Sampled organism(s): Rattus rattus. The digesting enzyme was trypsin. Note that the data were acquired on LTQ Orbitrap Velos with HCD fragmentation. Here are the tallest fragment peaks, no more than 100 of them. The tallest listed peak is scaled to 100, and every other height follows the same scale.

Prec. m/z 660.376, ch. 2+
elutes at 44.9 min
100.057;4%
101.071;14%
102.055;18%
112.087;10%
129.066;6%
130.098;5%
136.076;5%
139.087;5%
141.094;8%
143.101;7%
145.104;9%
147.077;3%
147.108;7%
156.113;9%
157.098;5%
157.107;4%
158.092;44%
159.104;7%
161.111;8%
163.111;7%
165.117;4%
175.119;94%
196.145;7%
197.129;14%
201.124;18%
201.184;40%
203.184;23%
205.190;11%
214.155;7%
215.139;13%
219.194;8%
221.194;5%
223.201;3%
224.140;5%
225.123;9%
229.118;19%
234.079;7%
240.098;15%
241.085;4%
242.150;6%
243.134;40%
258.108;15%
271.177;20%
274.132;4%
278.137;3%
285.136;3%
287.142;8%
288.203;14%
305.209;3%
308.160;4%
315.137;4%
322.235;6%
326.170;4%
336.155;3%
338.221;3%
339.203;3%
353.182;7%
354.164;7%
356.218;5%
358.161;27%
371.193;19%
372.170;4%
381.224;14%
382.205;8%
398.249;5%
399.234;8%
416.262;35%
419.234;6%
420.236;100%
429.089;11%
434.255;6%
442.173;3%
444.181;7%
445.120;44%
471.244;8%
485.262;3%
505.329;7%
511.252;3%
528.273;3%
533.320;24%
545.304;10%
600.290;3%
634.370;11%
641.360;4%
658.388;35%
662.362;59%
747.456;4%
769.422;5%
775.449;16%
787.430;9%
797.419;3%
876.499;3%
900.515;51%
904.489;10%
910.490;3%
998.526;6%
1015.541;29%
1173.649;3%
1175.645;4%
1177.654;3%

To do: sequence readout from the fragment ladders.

The neutral mass of the precursor (m/z 660.376, 2+) is 1318.737 Da.

y ions read from the C-terminal end; the starting point is water plus a proton (19.018):
y1 175.119: +156.101 = R
y2 288.203: +113.084 = L/I
y3 416.262: +128.059 = Q
y4 545.304: +129.042 = E
y5 658.388: +113.084 = L/I
y6 787.430: +129.042 = E
y7 900.515: +113.085 = L/I
Final y -> MH+: 419.23 = D with the terminal +304.21

b ions read from the N-terminal end; the starting point is a proton (1.007):
b1 420.236: +419.229 = D with the terminal +304.21
b2 533.320: +113.084 = L/I
b3 662.362: +129.042 = E
b4 775.449: +113.087 = L/I
b5 904.489: +129.040 = E
Mass difference, last b ion to MH+ minus H2O: 397.25 = a gap (residues unknown)

(+304.21)-DLELEQLR matches; calculated mass 1318.740 Da. The ladders do not distinguish L from I.

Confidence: confident
Labelled peaks: 101.07 is immonium Q, 102.06 is immonium E, 112.09 is immonium R-NH3, 157.11 is y(1)-H2O, 158.09 is y(1)-NH3, 175.12 is y(1), 214.16 is int(QL-CO), 215.14 is int(LE-CO), 225.12 is int(LE-H2O), 240.10 is int(EQ-H2O), 242.15 is int(QL), 243.13 is int(LE), 258.11 is int(EQ), 271.18 is y(2)-NH3, 288.20 is y(2), 305.21 is cleaved tag, 353.18 is int(LEQ-H2O), 354.16 is int(ELE-H2O), 356.22 is int(LEL), 371.19 is int(LEQ), 372.17 is int(ELE), 398.25 is y(3)-H2O, 399.23 is y(3)-NH3, 416.26 is y(3), 420.24 is b(1), 485.26 is int(LELE), 505.33 is a(2), 528.27 is y(4)-NH3, 533.32 is b(2), 545.30 is y(4), 634.37 is a(3), 641.36 is y(5)-NH3, 658.39 is y(5), 662.36 is b(3), 747.46 is a(4), 769.42 is y(6)-H2O, 775.45 is b(4), 787.43 is y(6), 876.50 is a(5), 900.52 is y(7), 904.49 is b(5)